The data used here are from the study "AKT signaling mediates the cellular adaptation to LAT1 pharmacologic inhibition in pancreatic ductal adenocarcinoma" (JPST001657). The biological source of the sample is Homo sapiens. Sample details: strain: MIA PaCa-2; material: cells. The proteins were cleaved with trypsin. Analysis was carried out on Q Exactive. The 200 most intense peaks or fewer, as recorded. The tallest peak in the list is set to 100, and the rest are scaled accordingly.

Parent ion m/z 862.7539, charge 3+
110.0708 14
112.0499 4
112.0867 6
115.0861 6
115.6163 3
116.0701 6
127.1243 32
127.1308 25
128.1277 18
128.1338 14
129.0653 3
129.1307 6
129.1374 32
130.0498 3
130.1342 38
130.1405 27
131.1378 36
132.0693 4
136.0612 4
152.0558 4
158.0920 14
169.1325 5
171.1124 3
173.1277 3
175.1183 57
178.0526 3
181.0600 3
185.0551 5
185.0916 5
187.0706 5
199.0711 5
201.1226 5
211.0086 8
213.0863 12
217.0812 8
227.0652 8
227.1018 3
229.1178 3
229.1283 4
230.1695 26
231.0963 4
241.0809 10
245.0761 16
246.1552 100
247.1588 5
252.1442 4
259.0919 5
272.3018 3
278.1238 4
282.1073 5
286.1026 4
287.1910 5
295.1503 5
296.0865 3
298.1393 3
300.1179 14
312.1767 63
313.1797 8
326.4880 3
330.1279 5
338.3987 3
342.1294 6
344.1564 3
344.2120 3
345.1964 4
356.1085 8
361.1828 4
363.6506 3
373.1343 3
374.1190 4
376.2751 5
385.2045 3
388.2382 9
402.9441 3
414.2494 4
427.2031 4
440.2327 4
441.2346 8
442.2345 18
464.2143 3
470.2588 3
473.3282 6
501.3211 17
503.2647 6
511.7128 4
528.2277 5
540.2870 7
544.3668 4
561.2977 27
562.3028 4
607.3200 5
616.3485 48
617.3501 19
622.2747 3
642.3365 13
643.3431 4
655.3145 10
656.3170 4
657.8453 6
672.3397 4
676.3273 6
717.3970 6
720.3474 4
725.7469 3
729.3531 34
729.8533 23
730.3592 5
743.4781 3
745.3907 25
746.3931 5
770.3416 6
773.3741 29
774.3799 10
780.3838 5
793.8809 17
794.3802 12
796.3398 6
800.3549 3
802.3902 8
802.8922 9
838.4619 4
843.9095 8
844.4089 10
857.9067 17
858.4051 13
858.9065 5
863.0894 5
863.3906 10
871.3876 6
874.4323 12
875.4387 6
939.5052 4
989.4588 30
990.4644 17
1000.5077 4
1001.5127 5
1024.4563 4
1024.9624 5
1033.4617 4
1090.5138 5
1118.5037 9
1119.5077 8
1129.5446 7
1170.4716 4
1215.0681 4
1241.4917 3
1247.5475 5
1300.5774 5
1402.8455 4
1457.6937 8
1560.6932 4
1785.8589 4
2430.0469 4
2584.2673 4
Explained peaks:
246.1552 → y2
175.1183 → y1
130.1342 → reporter ion
131.1378 → reporter ion
729.3531 → b12++
129.1374 → reporter ion
127.1243 → reporter ion
773.3741 → y7
561.2977 → y5
130.1405 → reporter ion
230.1695 → cleaved tag
127.1308 → reporter ion
729.8533 → b12++ M+1
128.1277 → reporter ion
793.8809 → b13++
857.9067 → b14++
128.1338 → reporter ion
300.1179 → internal-PDS
158.0920 → y1-NH3
642.3365 → b4-NH3
858.4051 → b14++ M+1
794.3802 → b13++ M+1
774.3799 → y7 M+1
1457.6937 → b12
356.1085 → internal-EED-H2O
1129.5446 → y10
129.1307 → reporter ion
503.2647 → b3
112.0867 → R-NH3 immonium
676.3273 → y6
247.1588 → y2 M+1
282.1073 → internal-PDS-H2O
528.2277 → internal-PDSID
730.3592 → b12++ M+2
1001.5127 → y9 M+1
607.3200 → b10++
858.9065 → b14++ M+2
229.1283 → y2-NH3
939.5052 → b7-NH3
1000.5077 → y9
562.3028 → y5 M+1
361.1828 → y3
720.3474 → b12-H2O++
643.3431 → b4-NH3 M+1
838.4619 → b6-NH3
374.1190 → internal-EED
373.1343 → internal-DEQ
470.2588 → b7-NH3++
344.1564 → y3-NH3
Sequence: (tmt)-SGERPVTAGEEDEQVPDSIDAR (confidence 99%)
Formula: C103[13C]4H173N30[15N]O43 | Error: -0.4 ppm | Share of listed intensity explained: 50% | Bonds covered: 11 of 21 | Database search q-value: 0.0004 | Organism: Homo sapiens | Precursor neutral mass: 2585.240 Da